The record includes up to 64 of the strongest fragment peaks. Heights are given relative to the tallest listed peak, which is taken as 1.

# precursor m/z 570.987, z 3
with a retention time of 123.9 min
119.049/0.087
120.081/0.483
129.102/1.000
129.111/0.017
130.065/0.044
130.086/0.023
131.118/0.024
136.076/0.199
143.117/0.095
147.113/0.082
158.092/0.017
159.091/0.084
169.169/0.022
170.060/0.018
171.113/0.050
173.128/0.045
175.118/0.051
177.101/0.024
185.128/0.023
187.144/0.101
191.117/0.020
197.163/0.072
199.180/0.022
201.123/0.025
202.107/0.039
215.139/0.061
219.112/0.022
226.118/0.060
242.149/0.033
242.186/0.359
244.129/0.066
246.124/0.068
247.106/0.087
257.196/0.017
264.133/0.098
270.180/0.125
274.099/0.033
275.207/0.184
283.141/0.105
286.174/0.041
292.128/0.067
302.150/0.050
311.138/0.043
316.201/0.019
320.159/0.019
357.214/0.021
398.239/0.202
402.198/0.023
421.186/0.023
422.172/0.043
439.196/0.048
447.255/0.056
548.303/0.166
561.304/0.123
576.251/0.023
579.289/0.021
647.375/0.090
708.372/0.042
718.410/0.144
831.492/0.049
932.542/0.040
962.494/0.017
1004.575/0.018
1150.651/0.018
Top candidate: [+57.0215]-VIQYFATIAVTGDKK
Reliability: fair, 75%
Not ruled out: another sequence or form (speculative, 25%)
Measured neutral mass: 1709.939 Da
Fragment annotation:
immonium F: 120.081
a1: 129.102
y1-NH3: 130.086
immonium Y: 136.076
internal AV-CO: 143.117
y1: 147.113
internal AV: 171.113
internal VT-CO: 173.128
internal IA: 185.128
internal TI-CO: 187.144
internal FA-CO: 191.117
internal VT: 201.123
internal TI: 215.139
internal FA: 219.112
internal IQ: 242.149
a2: 242.186
internal DK: 244.129
y2-H2O: 257.196
internal QY-CO: 264.133
b2: 270.180
y2: 275.207
internal ATI: 286.174
internal QY: 292.128
internal FAT-H2O: 302.150
internal YF: 311.138
internal FAT: 320.159
internal ATIA: 357.214
b3: 398.239
internal TGDK: 402.198
internal QYF: 439.196
y4: 447.255
y5: 548.303
b4: 561.304
y6: 647.375
b5: 708.372
y7: 718.410
y8: 831.492
y9: 932.542
y11: 1150.651

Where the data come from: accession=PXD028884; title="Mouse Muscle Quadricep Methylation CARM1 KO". This sample is of Mus musculus origin. Urea lysis with sonication, reduction/alkylation, trypsin digestion, C18 desalting; high pH SCX fractions (3 elutions) or PTMScan MMA/ADMA/SDMA immunoaffinity enrichment; nanoLC C18 reversed-phase, positive-mode DDA top-10 on Orbitrap. Recorded for this sample: material: quadriceps muscle; genotype: CARM1 muscle knockout; extract: monomethyl arginine immunoaffinity enrichment. Proteins were digested with trypsin. Instrument used: Q Exactive HF. Fragmentation used: HCD.